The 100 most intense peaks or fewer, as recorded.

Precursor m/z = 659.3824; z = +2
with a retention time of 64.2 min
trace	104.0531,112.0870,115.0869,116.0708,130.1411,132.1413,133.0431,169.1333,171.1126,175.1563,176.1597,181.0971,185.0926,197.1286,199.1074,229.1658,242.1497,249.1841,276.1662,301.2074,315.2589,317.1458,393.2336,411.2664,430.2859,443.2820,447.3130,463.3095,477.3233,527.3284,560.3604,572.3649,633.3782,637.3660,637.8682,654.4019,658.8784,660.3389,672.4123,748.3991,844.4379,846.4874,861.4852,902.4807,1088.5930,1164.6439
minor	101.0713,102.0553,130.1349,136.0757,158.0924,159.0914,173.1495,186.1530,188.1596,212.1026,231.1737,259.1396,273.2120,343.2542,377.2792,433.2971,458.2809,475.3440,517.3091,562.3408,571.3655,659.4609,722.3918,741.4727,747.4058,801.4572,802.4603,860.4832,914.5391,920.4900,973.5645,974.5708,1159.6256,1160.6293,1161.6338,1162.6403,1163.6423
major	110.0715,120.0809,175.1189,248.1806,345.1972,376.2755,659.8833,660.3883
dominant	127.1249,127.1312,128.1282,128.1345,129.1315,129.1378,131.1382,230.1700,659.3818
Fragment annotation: 175.1189 -> y1 +R; 276.1662 -> y2 +T; 517.3091 -> y4 +LQ; 747.4058 -> y6 +TE; 860.4832 -> y7 +L; 973.5645 -> y8 +L; 345.1972 -> b1 +(tmt)-D; 458.2809 -> b2 +L; 571.3655 -> b3 +L; 672.4123 -> b4 +T; 801.4572 -> b5 +E; 914.5391 -> b6 +L; 158.0924 -> y1-NH3; 259.1396 -> y2-NH3; 654.4019 -> b4-H2O; 430.2859 -> a2; 659.3818 -> precursor^2+; 101.0713 -> imm. Q; 102.0553 -> imm. E; 112.0870 -> imm. R-NH3; 230.1700 -> tag ion; 127.1249 -> reporter ion; 127.1312 -> reporter ion; 128.1282 -> reporter ion; 128.1345 -> reporter ion; 129.1315 -> reporter ion; 129.1378 -> reporter ion; 130.1349 -> reporter ion; 130.1411 -> reporter ion; 131.1382 -> reporter ion; 132.1413 -> reporter ion M+1; 231.1737 -> tag ion M+1; 572.3649 -> b3 M+1; 659.8833 -> precursor^2+ M+1; 660.3883 -> precursor^2+ M+2; 802.4603 -> b5 M+1; 861.4852 -> y7 M+1; 974.5708 -> y8 M+1
Sequence: (tmt)-DLLTELQTR
Estimated confidence: confident, 99%
Other contenders: n/a
Mods: a TMT 6/10/11-plex tag on the N-terminus | Chemical formula: C54[13C]4H101N14[15N]O19 | Intensity explained: 72% | Cleavages seen: 8 of 8 | Species: Oreochromis niloticus | Neutral mass: 1316.750 Da | Residues whose order the peaks leave open: none

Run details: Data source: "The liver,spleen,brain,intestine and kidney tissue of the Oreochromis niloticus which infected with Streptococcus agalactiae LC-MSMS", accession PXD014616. The sample was taken from Oreochromis niloticus niloticus. Recorded for this sample: fraction: 10. enzyme=trypsin. Instrument: Q Exactive (fragmentation by HCD).